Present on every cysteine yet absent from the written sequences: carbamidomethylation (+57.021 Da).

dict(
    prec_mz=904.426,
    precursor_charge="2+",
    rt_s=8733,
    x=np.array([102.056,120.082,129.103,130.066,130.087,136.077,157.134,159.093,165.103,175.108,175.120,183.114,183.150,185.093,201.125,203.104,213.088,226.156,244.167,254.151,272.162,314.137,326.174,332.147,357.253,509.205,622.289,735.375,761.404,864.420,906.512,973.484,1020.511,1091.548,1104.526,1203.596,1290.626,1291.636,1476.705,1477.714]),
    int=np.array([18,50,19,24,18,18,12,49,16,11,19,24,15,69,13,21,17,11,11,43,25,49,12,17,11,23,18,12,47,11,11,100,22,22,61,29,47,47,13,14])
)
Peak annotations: immonium E = 102.06; immonium F = 120.08; immonium Y = 136.08; immonium W = 159.09; a2 = 175.11; y1 = 175.12; b2-H2O = 185.09; b2 = 203.10; int PD = 213.09; b3-H2O = 314.14; int PDL = 326.17; b3 = 332.15; y5 = 761.40; y7 = 973.48; y8 = 1104.53; y9 = 1203.60; y10 = 1290.63; y10 isotope = 1291.64; y11 = 1476.71; y11 isotope = 1477.71
Top candidate: TTEWSVMPDLYFYR
Assignment confidence: 0.99
Alternatives: n/a
Theoretical neutral mass: 1806.8287 Da
Cleavages seen: 8 of 13
Source protein: Small ribosomal subunit protein uS2 (RPS0, O42817)
Location: 192-205
Neutral mass: 1806.837 Da
Order not shown by the fragments: P8-D9, L10-Y13

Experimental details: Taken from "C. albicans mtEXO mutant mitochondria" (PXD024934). Species: Candida albicans. Experimental condition: material: isolated mitochondria; extract: FASP trypsin digest. Proteins were proteolysed with trypsin. The measurements used LTQ Orbitrap Elite as the mass spectrometer and HCD for fragmentation.